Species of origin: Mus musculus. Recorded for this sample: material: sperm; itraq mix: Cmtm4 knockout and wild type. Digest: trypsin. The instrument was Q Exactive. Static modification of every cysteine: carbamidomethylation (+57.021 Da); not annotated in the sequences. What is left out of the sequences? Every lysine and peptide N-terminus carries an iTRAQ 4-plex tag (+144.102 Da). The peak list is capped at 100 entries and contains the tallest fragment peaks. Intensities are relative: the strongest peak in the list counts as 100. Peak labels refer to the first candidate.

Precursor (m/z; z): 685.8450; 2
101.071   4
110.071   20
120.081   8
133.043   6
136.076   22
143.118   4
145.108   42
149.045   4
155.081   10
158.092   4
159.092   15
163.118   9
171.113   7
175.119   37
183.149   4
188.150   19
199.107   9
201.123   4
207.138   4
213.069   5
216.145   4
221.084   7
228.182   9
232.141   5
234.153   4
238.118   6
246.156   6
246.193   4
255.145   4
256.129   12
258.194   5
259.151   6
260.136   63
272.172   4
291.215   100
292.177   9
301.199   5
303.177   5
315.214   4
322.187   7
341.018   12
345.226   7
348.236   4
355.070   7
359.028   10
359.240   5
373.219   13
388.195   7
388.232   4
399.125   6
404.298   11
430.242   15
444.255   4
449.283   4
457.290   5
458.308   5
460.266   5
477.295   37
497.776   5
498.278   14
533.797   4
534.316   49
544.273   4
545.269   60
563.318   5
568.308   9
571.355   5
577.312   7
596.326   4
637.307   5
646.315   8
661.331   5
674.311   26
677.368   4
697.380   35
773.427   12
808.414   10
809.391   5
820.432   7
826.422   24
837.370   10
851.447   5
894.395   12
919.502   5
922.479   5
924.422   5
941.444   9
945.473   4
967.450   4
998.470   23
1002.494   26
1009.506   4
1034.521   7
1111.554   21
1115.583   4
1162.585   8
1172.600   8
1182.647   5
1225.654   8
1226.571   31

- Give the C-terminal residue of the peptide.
  Lysine [K].

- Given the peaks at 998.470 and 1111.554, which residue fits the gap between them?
  Here the gap is 113.084, a match for leucine or isoleucine (L/I) with its residue mass of 113.084.

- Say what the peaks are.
  136.076 imm. Y | 143.118 LG-CO internal | 145.108 whole tag | 159.092 imm. W | 171.113 LG internal | 232.141 a1 | 260.136 b1 | 291.215 y1 | 345.226 a2 | 373.219 b2 | 430.242 b3 | 460.266 y2-NH3 | 477.295 y2 | 534.316 y3 | 545.269 b4 | 646.315 a5 | 674.311 b5 | 697.380 y4 | 808.414 y5-H2O | 809.391 y5-NH3 | 826.422 y5 | 837.370 b6 | 894.395 b7 | 924.422 y6-NH3 | 941.444 y6 | 998.470 y7 | 1111.554 y8

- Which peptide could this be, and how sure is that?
  DLGDEYGWK - 99%

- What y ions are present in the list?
  y1, y2, y3, y4, y5, y6, y7 and y8.

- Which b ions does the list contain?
  b1, b2, b3, b4, b5, b6 and b7.

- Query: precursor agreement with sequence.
  The m/z should be 685.8452 in theory, so the error is -0.2 ppm.

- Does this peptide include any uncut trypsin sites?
  Zero missed sites.